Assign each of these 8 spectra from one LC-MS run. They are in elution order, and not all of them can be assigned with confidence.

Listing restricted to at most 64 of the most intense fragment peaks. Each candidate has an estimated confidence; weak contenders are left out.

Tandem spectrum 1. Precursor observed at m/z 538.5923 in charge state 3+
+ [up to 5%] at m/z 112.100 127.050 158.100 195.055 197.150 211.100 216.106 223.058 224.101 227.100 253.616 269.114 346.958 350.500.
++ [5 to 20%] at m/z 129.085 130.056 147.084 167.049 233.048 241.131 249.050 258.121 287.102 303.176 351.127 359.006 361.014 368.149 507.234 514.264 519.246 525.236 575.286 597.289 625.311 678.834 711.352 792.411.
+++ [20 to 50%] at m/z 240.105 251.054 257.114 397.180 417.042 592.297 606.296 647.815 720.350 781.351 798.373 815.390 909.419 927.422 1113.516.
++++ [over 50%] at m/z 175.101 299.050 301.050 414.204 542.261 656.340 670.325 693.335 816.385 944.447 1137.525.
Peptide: QERQQQQ(+0.98)QQQQR, less likely, 25% / QERQQQQQ(+0.98)QQQR, less likely, 25% / QERQQQQQQQ(+0.98)QR, less likely, 20% / QERQQQQQQ(+0.98)QQR, less likely, 20%
Too few site-determining ions to place the modification firmly.
Species: Homo sapiens
Peak labels (top candidate): 303.176 -> y2; 397.180 -> b3-NH3; 414.204 -> b3; 519.246 -> b8-H2O++; 525.236 -> b4-NH3; 542.261 -> b4; 670.325 -> b5; 678.834 -> y10++; 781.351 -> b6-NH3; 798.373 -> b6; 816.385 -> y6; 909.419 -> b7-H2O; 927.422 -> b7; 944.447 -> y7

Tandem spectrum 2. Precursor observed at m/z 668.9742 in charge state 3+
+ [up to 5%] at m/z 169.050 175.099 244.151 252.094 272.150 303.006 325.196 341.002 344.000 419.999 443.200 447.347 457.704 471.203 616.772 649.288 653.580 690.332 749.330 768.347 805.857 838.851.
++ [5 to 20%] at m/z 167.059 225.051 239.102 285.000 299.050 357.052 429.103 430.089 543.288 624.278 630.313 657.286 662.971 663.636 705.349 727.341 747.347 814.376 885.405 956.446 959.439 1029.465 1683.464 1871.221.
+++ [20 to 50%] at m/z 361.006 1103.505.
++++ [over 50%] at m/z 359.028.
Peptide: QSLGHGQH(+57.02)GSGSGQSPSPSR, less likely, 30% / (+57.02)-QSLGHGQHGSGSGQSPSPSR, less likely, 5%
Too few site-determining ions to place the modification firmly.
Peak labels (top candidate): 272.150 -> y5++; 443.200 -> b8-NH3++; 543.288 -> y5; 624.278 -> b13++; 630.313 -> y6; 649.288 -> y13++; 662.971 -> precursor-H2O+++; 690.332 -> b7-H2O; 885.405 -> b8-NH3; 959.439 -> b9; 1029.465 -> b10-NH3; 1103.505 -> b11

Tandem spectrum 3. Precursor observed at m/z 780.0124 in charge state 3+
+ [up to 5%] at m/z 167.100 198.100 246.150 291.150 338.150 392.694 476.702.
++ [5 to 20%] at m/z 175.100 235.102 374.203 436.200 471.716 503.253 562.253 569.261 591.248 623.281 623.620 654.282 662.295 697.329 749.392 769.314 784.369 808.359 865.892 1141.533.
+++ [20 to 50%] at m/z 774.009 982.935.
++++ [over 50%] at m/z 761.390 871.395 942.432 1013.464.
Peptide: QSGTPHAETSSGGQAASSH(+57.02)EQAR, about even, 40%
Peak labels: 246.150 -> y2; 392.694 -> y6++; 436.200 -> y7++; 471.716 -> y8++; 503.253 -> y4; 562.253 -> y10-H2O++; 591.248 -> b6-NH3; 654.282 -> b14-H2O++; 662.295 -> b7-NH3; 697.329 -> y5; 769.314 -> b17-NH3++; 774.009 -> precursor-H2O+++; 784.369 -> y6; 808.359 -> b8; 865.892 -> y17++; 871.395 -> y7; 942.432 -> y8; 982.935 -> b20++; 1013.464 -> y9; 1141.533 -> y10

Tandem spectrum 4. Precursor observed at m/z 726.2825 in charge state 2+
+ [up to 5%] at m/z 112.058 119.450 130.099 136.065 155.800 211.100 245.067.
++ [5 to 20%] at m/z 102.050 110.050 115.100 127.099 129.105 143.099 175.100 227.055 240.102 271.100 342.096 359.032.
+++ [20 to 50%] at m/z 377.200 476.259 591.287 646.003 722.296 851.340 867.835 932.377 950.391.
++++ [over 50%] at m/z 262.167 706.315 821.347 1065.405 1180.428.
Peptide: unknown

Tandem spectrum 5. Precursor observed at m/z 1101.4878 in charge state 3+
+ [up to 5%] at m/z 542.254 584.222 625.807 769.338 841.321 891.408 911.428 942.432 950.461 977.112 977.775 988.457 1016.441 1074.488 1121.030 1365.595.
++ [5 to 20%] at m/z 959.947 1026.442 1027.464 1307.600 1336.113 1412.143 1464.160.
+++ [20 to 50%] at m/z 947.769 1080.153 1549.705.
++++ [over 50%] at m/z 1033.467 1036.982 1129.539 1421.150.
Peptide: GM(+15.99)P(+15.99)GSP(+15.99)GGPGSDGKPGPP(+15.99)GSQGESGRP(+15.99)GPP(+15.99)GPSGPR, less likely, 30%
Peak labels: 542.254 -> int PGSDGK; 625.807 -> y13++; 911.428 -> y19++; 950.461 -> y10; 959.947 -> y20++; 988.457 -> y21++; 1033.467 -> y34+++; 1036.982 -> y22++; 1080.153 -> precursor-CH4SO+++; 1121.030 -> y24-NH3++; 1129.539 -> y24++; 1307.600 -> y28++; 1336.113 -> y29++; 1412.143 -> y31-H2O++; 1421.150 -> y31++; 1549.705 -> y34++

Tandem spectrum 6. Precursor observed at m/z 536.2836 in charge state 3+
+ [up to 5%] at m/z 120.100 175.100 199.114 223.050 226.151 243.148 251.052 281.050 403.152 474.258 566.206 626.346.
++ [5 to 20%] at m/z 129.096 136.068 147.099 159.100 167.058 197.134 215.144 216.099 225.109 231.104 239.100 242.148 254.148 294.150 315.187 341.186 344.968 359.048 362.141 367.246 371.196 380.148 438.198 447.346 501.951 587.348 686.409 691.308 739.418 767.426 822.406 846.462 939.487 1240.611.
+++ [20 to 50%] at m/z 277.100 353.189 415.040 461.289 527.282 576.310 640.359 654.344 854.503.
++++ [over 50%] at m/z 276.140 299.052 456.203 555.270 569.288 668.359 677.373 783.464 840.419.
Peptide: unassigned

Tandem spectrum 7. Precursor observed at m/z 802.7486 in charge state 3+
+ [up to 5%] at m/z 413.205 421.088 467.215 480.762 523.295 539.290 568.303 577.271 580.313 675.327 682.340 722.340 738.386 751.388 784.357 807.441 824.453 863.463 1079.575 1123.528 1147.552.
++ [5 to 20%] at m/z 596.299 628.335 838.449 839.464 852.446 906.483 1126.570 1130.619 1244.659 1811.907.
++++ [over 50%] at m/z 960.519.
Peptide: GPPGSAGAPGKDGLNGLPGPIGPP(+15.99)GPR, less likely, 30%
Peak labels: 467.215 -> b6; 480.762 -> y10++; 539.290 -> y5; 568.303 -> int PGKDGL; 577.271 -> b8-H2O; 751.388 -> y25+++; 863.463 -> y9; 906.483 -> y19++; 960.519 -> y10; 1126.570 -> y25++; 1130.619 -> y12; 1244.659 -> y13

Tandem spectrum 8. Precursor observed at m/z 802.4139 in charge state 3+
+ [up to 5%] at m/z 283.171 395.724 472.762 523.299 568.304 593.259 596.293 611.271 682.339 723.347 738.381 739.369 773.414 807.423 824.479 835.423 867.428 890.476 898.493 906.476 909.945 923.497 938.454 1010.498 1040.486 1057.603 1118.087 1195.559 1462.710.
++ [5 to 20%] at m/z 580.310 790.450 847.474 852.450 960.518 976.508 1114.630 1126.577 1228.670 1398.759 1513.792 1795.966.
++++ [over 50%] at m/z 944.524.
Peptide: GPPGPVGPSGKDGAN(+0.98)GIPGPIGPPGPR picked at isotope +2, highly likely, 90%
Molecular formula: C106H167N31O33 | Species: Homo sapiens
Peak labels: 395.724 -> y8++; 472.762 -> y10++; 523.299 -> y5; 580.310 -> y6; 773.414 -> y8-NH3; 790.450 -> y8; 847.474 -> y9; 944.524 -> y10; 1057.603 -> y11; 1114.630 -> y12

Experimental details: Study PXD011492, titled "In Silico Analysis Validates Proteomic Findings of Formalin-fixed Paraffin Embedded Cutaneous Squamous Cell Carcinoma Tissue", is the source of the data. Species of origin: Homo sapiens. Recorded for this sample: material: skin tissue, formalin-fixed paraffin-embedded, laser-capture microdissected; clinical group: normal skin. The proteins underwent trypsin digestion. MS/MS acquired on LTQ Orbitrap.